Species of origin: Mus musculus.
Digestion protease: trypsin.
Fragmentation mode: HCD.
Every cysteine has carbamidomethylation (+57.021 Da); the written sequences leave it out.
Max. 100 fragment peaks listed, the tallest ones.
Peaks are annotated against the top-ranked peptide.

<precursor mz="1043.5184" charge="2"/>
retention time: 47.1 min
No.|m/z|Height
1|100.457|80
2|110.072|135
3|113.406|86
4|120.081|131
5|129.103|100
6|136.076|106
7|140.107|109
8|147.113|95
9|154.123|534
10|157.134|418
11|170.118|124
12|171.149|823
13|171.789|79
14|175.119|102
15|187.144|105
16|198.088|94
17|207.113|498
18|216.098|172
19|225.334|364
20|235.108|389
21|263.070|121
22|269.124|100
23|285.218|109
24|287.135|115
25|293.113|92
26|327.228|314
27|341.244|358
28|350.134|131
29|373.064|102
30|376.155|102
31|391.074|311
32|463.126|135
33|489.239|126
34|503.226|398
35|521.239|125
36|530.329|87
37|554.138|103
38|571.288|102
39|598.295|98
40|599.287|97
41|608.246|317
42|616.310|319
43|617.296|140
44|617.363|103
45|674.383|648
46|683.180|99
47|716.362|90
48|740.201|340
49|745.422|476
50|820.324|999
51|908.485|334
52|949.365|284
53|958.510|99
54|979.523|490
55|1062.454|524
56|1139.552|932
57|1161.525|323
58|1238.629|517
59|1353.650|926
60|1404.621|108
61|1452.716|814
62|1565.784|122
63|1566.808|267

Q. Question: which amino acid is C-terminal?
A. Lysine (K).

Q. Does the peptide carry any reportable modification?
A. None.

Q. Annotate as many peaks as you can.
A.
* 147.113 = y1 +K
* 530.329 = y5
* 617.363 = y6 +S
* 674.383 = y7 +G
* 745.422 = y8 +A
* 908.485 = y9 +Y
* 979.523 = y10 +A
* 1139.552 = y11 +C
* 1238.629 = y12 +V
* 1353.650 = y13 +D
* 1452.716 = y14 +V
* 235.108 = b2 +SF
* 521.239 = b5 +ANT
* 129.103 = y1-H2O
* 503.226 = b5-H2O
* 616.310 = b6-H2O
* 617.296 = b6-NH3
* 716.362 = b7-NH3
* 1161.525 = b11-NH3
* 207.113 = a2
* 198.088 = int(NT-H2O)
* 216.098 = int(NT)
* 269.124 = int(ANT-H2O)
* 287.135 = int(ANT)
* 120.081 = imm. F
* 136.076 = imm. Y

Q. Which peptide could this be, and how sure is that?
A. SFANTLVDVCAYAGSGNVLK
Conf.: very strong
Other possibilities: n/a

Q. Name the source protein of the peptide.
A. 26S proteasome non-ATPase regulatory subunit 2 (Psmd2, Q8VDM4), residues 589 to 608.

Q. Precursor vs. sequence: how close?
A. The calculated m/z is 1043.5173, so the error is +1.0 ppm.

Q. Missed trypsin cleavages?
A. No.